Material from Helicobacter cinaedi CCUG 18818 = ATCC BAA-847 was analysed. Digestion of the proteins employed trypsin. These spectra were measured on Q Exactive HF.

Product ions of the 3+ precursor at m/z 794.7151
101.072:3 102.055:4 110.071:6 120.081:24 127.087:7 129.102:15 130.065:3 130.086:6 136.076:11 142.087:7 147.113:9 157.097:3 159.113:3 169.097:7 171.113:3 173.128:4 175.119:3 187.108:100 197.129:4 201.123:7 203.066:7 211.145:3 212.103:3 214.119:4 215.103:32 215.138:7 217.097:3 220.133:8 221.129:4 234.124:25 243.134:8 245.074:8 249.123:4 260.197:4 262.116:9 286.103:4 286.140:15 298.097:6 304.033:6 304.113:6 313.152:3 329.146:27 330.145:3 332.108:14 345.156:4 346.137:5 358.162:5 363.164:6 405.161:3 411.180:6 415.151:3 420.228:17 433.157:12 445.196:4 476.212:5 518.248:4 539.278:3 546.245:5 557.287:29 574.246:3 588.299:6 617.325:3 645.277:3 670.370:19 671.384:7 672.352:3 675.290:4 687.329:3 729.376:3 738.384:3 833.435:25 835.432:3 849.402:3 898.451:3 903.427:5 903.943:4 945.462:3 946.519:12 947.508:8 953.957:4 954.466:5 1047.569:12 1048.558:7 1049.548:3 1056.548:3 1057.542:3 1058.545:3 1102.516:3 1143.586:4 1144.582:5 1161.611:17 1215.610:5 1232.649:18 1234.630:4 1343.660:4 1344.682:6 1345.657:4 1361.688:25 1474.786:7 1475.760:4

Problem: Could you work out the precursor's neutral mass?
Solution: Neutral mass: 2381.123 Da; formula: (m/z − 1.00728) × 3.

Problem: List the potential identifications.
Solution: DVNFTSDEIEANTLYLHC[Carbamidomethyl]LK (confidence 0.99)

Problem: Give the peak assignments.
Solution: 102.055 (E immonium); 110.071 (H immonium); 120.081 (F immonium); 129.102 (y1-H2O); 130.086 (y1-NH3); 136.076 (Y immonium); 147.113 (y1); 187.108 (a2); 197.129 (int(TL-H2O)); 203.066 (int(SD)); 214.119 (int(VN)); 215.103 (b2); 215.138 (int(TL)); 221.129 (int(FT-CO)); 243.134 (int(EI)); 249.123 (int(FT)); 260.197 (y2); 286.103 (int(TSD-H2O)); 298.097 (int(HC[Carbamidomethyl])); 304.113 (int(TSD)); 329.146 (b3); 332.108 (int(SDE)); 345.156 (int(NFT-H2O)); 358.162 (int(DEI)); 363.164 (int(NFT)); 411.180 (int(LHC[Carbamidomethyl])); 420.228 (y3); 433.157 (int(TSDE)); 445.196 (int(SDEI)); 476.212 (b4); 539.278 (y4-H2O); 557.287 (y4); 574.246 (int(YLHC[Carbamidomethyl])); 670.370 (y5); 729.376 (y12-NH3²⁺); 833.435 (y6); 946.519 (y7); 953.957 (y16²⁺); 954.466 (y16²⁺ M+1); 1047.569 (y8); 1144.582 (y9-NH3); 1161.611 (y9); 1215.610 (y10-NH3); 1232.649 (y10); 1361.688 (y11); 1474.786 (y12)

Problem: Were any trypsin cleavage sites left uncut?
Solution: None.

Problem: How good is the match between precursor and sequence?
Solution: Referenced to the computed m/z of 794.7143, the error is +1.1 ppm.

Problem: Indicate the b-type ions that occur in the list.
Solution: b2, b3 and b4.

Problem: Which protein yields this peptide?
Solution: Calcineurin-like phosphoesterase domain-containing protein (HCBAA847_1428, A0AAI8MN65), residues 224 to 243.